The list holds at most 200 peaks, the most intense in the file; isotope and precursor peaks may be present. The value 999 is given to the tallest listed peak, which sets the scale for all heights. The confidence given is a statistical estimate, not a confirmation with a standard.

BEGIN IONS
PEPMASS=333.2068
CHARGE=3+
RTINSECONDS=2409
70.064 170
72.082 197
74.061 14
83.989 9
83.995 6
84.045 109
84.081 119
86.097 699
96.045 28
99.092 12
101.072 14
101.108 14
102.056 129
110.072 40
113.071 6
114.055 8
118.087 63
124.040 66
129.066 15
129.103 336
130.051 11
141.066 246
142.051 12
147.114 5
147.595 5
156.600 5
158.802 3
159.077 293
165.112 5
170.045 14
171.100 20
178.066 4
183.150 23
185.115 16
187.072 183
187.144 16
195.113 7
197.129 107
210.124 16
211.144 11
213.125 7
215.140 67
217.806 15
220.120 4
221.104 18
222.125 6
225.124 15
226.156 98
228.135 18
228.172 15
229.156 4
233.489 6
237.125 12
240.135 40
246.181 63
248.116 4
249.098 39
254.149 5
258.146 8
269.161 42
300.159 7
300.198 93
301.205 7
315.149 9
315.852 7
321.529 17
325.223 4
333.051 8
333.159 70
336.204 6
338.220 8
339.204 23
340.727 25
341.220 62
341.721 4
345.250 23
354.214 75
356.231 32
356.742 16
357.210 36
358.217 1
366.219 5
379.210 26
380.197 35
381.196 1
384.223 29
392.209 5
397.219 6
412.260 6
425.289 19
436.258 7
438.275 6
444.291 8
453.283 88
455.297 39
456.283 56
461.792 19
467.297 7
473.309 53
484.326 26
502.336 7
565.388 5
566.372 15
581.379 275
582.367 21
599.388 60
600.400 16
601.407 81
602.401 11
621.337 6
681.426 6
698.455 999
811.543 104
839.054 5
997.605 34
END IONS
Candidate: GEIPKQVKV (prob. 0.99)
PTMs: none
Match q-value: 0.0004
Source protein: Protein DENND6A (DENND6A, Q8IWF6)
Residues: 378-386
Taxon: Homo sapiens
Neutral mass: 996.599 Da
Annotation: 698.455 (y6) | 86.097 (immonium L/I) | 159.077 (a2) | 581.379 (internal PKQVK) | 72.082 (immonium V) | 187.072 (b2) | 70.064 (immonium P) | 102.056 (immonium E) | 84.081 (immonium K-NH3) | 84.045 (immonium E-H2O) | 811.543 (y7) | 226.156 (internal PK) | 453.283 (internal PKQV) | 601.407 (y5) | 354.214 (internal PKQ) | 246.181 (y2) | 118.087 (y1) | 341.220 (y6-NH3^2) | 456.283 (y4-NH3) | 473.309 (y4) | 455.297 (y4-H2O) | 997.605 (precursor) | 356.231 (internal KQV) | 484.326 (internal KQVK) | 345.250 (y3) | 183.150 (internal IP-CO) | 461.792 (y8-H2O^2) | 228.135 (internal QV) | 228.172 (y2-H2O) | 101.108 (immonium K) | 101.072 (immonium Q) | 211.144 (internal IP) | 467.297 (internal IPKQ) | 301.205 (y5^2) | 300.159 (b3) | 681.426 (y6-NH3) | 233.489 (y6^3) | 254.149 (b5-H2O^2) | 341.721 (y6-NH3^2+i) | 229.156 (y2-NH3)

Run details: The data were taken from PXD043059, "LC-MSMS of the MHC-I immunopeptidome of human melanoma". Organism(s): Homo sapiens. Recorded for this sample: extract: MHC class I immunoprecipitated peptides. No protease was added before measurement. MS/MS acquired on orbitrap.